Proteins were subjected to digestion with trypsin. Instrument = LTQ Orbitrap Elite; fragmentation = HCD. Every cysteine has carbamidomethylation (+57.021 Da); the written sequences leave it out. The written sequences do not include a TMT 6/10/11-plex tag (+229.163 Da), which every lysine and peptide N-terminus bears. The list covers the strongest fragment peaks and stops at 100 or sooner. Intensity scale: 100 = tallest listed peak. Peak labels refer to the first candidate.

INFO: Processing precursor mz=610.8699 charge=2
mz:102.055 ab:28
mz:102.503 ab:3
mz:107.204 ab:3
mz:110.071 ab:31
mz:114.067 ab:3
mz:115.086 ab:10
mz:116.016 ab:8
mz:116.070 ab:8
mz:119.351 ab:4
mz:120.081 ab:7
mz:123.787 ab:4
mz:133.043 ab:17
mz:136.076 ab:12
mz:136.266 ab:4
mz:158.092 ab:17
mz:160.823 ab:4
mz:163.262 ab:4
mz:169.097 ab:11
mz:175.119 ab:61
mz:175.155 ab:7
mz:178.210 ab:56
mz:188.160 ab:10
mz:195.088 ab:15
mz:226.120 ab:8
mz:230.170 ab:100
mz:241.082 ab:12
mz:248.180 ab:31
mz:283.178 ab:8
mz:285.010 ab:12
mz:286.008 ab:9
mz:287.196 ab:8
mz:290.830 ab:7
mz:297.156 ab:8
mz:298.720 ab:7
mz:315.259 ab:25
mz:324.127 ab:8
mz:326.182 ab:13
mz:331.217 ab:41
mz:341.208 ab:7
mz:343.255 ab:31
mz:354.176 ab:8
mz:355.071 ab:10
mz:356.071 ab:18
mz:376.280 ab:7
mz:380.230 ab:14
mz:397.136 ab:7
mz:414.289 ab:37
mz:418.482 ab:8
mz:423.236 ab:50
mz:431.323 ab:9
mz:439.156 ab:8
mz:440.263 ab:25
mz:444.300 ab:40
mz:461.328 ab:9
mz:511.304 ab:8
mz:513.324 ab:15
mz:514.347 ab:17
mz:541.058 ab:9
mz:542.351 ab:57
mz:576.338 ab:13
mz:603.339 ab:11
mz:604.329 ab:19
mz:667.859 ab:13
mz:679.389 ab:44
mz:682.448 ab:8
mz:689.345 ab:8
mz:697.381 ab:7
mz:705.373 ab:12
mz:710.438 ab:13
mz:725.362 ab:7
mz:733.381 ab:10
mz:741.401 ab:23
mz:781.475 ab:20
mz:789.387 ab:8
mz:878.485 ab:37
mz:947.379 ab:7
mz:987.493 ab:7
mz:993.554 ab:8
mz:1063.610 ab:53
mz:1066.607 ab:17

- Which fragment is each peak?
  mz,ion
175.119,y1 +R
440.263,y4 +PPA
511.304,y5 +A
679.389,y7 +PA
878.485,y9 +AQ
343.255,b1 +I
414.289,b2 +A
542.351,b3 +Q
710.438,b5 +PA
781.475,b6 +A
158.092,y1-NH3
326.182,y3-NH3
423.236,y4-NH3
315.259,a1
514.347,a3
682.448,a5
297.156,int. AQP
230.170,intact tag

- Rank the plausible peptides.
  IAQPAAPPAR (prob. 0.99)

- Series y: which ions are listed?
  y1, y4, y5, y7 and y9.

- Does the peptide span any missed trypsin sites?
  Zero missed sites.

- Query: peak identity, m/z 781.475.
  The peak at m/z 781.475 is b6: the first 6 residues (IAQPAA), charge 1+.

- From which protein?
  Synaptopodin-2 (Synpo2, Q91YE8), residues 801 to 810.